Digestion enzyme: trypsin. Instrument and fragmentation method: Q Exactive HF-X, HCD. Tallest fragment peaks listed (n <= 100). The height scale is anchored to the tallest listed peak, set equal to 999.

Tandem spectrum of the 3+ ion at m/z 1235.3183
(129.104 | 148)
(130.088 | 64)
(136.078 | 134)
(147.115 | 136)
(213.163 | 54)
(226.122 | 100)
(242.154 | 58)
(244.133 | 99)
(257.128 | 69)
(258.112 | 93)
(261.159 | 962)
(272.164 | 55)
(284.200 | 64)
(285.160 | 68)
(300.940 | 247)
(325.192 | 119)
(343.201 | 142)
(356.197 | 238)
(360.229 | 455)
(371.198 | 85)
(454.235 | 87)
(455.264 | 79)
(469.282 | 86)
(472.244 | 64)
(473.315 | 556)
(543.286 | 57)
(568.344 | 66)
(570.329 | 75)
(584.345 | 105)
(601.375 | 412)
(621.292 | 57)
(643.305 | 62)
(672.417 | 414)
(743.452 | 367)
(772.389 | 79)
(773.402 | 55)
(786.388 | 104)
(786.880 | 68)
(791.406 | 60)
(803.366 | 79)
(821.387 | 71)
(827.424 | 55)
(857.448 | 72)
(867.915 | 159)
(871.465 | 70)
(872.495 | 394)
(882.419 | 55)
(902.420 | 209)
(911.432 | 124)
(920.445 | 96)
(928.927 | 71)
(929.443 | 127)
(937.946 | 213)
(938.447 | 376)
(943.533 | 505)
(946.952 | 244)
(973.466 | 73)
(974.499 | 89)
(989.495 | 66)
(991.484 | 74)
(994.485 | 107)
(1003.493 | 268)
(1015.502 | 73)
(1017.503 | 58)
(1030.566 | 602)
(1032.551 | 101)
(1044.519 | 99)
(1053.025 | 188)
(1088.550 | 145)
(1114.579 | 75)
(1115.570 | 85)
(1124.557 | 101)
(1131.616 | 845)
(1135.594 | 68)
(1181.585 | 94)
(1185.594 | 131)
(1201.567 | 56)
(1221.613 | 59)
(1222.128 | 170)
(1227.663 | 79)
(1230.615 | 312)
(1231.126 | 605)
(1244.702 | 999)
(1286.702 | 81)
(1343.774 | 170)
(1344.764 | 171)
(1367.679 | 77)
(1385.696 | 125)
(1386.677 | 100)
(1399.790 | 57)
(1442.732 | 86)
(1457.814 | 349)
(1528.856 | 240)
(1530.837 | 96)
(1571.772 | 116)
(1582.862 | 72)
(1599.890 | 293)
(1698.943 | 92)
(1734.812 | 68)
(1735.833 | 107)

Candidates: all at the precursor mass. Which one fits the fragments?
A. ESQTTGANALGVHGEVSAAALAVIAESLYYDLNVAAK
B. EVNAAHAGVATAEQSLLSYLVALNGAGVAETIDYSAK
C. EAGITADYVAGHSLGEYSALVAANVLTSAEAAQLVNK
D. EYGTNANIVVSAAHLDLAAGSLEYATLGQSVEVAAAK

C fits best.

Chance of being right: 99%
Fragment matches: 147.115 y1 +K; 261.159 y2 +N; 360.229 y3 +V; 473.315 y4 +L; 601.375 y5 +Q; 672.417 y6 +A; 743.452 y7 +A; 872.495 y8 +E; 943.533 y9 +A; 1030.566 y10 +S; 1131.616 y11 +T; 1244.702 y12 +L; 1343.774 y13 +V; 1457.814 y14 +N; 1528.856 y15 +A; 1599.890 y16 +A; 258.112 b3 +EAG; 371.198 b4 +I; 472.244 b5 +T; 543.286 b6 +A; 821.387 b8 +DY; 920.445 b9 +V; 991.484 b10 +A; 1385.696 b14; 786.388 b16^2+ +GE; 1734.812 b17 +Y; 867.915 b17^2+; 911.432 b18^2+ +S; 946.952 b19^2+ +A; 1003.493 b20^2+ +L; 1053.025 b21^2+ +V; 1088.550 b22^2+ +A; 1230.615 b25^2+ +ANV; 129.104 y1-H2O; 130.088 y1-NH3; 244.133 y2-NH3; 343.201 y3-NH3; 584.345 y5-NH3; 1114.579 y11-NH3; 1227.663 y12-NH3; 1582.862 y16-NH3; 454.235 b5-H2O; 803.366 b8-H2O; 1367.679 b14-H2O; 937.946 b19-H2O^2+; 994.485 b20-H2O^2+; 1221.613 b25-H2O^2+; 213.163 internal-LV; 242.154 internal-QL; 257.128 internal-AAN; 272.164 internal-GIT; 284.200 internal-ALV; 285.160 internal-ANV; 356.197 internal-VAAN; 136.078 imm Y; 938.447 b19-H2O^2+ isotope; 1231.126 b25^2+ isotope